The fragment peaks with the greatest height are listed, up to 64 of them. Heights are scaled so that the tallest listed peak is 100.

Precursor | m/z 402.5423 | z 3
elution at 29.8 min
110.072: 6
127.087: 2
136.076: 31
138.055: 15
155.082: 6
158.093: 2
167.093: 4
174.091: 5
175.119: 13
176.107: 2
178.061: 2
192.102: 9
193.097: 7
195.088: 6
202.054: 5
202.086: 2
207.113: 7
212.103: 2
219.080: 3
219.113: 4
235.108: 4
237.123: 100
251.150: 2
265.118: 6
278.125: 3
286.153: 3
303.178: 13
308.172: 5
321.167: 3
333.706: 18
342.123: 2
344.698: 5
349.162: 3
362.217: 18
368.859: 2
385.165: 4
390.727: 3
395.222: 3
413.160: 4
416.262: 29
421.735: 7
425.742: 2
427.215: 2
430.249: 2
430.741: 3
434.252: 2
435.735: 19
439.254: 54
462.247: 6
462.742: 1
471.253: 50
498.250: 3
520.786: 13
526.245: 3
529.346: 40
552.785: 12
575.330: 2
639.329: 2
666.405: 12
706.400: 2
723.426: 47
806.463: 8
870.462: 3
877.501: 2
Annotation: {"y1": 175.119, "y2": 303.178, "y3": 416.262, "y4": 529.346, "y5": 666.405, "y5++": 333.706, "y6": 723.426, "y6++": 362.217, "y7": 870.462, "y7++": 435.735, "y8++": 471.253, "y9++": 552.785, "y9+++": 368.859, "b2": 265.118, "y1-NH3": 158.093, "y2-NH3": 286.153, "y6-NH3": 706.400, "y7-CH4SO": 806.463, "y8-CH4SO": 877.501, "y8-CH4SO++": 439.254, "y8-NH3++": 462.742, "y9-CH4SO++": 520.786, "a2": 237.123, "internal-GH-CO": 167.093, "internal-GH": 195.088, "internal-YA-CO": 207.113, "internal-AM(ox)": 219.080, "internal-YA": 235.108, "internal-HL": 251.150, "internal-GHL": 308.172, "internal-M(ox)GH": 342.123, "internal-AM(ox)GH": 413.160, "imm(H)": 110.072, "imm(Y)": 136.076}
Likeliest peptide: TYAM(ox)GHLIQR (0.99)
Mods: oxidation on M4
Molecular formula: C52H84N16O15S
Theoretical neutral mass: 1204.6023 Da
Observed mass: 1204.605 Da
Order not fixed by the main ion series: none

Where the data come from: The sample was taken from Homo sapiens. Digestion enzyme: trypsin. Fragmentation was done with HCD.